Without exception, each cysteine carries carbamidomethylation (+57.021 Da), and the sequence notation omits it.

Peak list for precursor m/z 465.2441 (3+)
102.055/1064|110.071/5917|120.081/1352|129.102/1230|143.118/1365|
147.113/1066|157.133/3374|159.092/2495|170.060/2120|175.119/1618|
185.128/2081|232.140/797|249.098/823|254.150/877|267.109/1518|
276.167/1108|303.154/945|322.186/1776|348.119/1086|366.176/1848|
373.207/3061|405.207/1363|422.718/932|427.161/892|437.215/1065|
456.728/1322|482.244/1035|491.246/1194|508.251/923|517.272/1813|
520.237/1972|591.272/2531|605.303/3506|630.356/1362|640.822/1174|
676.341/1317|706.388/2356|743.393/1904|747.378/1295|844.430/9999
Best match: LAVEHPAAPGEFR
Estimated probability: 99%
Mods: none
Molecular formula: C63H96N18O18
Matched intensity: 59%
Cleavages seen: 10 of 12
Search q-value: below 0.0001
Protein: UDP-sulfoquinovose synthase (RAM_25350, A0A9R0NZK8)
Organism: Amycolatopsis mediterranei
Precursor neutral mass: 1392.710 Da
Stretches of unproven order: V3-E4, G10-E11
Ion assignments:
mz,ion
102.055,imm. E
110.071,imm. H
120.081,imm. F
157.133,a2+
175.119,y1+
185.128,b2+
249.098,int(EH-H2O)
267.109,int(EH)
303.154,y5++
322.186,y2+
366.176,int(VEH)
422.718,y8++
437.215,int(AVEH)
482.244,y9-H2O++
491.246,y9++
508.251,y4+
605.303,y5+
640.822,y12++
676.341,y6+
747.378,y7+
844.430,y8+
Probable co-eluting peptide: ALLHAAEVADETR/3 at m/z 465.91, with y2+ 276.167, y3+ 405.207, y4+ 520.237, y5+ 591.272, b7+ 706.388

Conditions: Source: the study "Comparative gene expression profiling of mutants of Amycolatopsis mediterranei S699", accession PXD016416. The sample comes from Amycolatopsis mediterranei S699. Sample details: material: cells. Digestion protease: trypsin. Spectra were acquired on Q Exactive.